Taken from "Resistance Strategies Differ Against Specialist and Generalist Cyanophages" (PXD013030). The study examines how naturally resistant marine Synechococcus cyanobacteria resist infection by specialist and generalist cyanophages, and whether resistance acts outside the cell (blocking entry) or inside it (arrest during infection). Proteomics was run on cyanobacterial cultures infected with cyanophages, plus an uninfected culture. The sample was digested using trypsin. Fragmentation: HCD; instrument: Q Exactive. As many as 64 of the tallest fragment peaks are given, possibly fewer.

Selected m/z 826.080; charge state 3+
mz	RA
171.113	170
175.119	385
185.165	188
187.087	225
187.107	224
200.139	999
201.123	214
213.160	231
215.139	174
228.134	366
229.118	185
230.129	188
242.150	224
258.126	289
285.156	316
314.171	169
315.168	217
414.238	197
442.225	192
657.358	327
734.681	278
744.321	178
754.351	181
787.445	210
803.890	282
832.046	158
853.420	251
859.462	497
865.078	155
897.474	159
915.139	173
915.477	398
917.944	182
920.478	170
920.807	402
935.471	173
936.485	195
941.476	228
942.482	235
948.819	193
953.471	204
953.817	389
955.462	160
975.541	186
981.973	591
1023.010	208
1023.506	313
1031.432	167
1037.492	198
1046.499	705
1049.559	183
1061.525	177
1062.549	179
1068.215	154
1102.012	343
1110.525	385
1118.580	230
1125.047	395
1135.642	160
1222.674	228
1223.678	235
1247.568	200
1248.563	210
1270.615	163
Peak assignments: 187.107 y2-NH3 | 200.139 a2 | 228.134 b2 | 285.156 b3 | 657.358 y7 | 941.476 y18++ | 1023.010 y19++ | 1023.506 y19++ isotope | 1125.047 y21++ | 1270.615 y12
What it could be: {"(cam)-AVGFYGDLVNINAYHQPGVEAGK": "speculative, 30%"}
Measured neutral mass: 2475.218 Da